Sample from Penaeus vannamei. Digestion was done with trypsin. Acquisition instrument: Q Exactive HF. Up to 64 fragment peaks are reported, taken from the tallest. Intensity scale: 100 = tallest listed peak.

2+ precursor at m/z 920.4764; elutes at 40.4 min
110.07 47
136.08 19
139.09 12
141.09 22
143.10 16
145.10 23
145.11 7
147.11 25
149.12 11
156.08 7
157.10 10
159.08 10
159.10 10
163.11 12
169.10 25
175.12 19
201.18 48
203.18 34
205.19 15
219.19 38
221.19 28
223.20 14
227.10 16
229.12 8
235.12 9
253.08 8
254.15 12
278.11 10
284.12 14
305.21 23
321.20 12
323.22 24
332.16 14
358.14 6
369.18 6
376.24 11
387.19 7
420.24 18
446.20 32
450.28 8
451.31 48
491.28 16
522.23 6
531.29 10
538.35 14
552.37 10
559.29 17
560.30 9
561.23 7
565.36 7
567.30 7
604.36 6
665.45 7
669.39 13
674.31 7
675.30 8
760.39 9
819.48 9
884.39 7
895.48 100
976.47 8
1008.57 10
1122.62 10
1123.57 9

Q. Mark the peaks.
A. [(451.31, "y(1)+"), (538.35, "y(2)+"), (669.39, "y(3)+"), (895.48, "y(5)+"), (1008.57, "y(6)+"), (1122.62, "y(7)+"), (159.08, "b(2)+"), (387.19, "b(4)+"), (254.15, "b(3)-H2O+"), (369.18, "b(4)-H2O+"), (284.12, "internal-DPA"), (332.16, "internal-PAY"), (358.14, "internal-PEM"), (446.20, "internal-PAYN"), (559.29, "internal-PAYNI"), (136.08, "Y immonium")]

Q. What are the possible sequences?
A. GTIDPAYNIPEMSK[iTRAQ8plex] - near certain

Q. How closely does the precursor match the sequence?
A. Calculated m/z 920.4768 implies an error of -0.5 ppm.

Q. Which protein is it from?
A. Chitinase (C7M84_014266, A0A3R7LZP9), residues 162 to 175 (other genes whose proteins hold it: 3).

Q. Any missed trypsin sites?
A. It has none.

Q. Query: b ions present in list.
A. b2 and b4.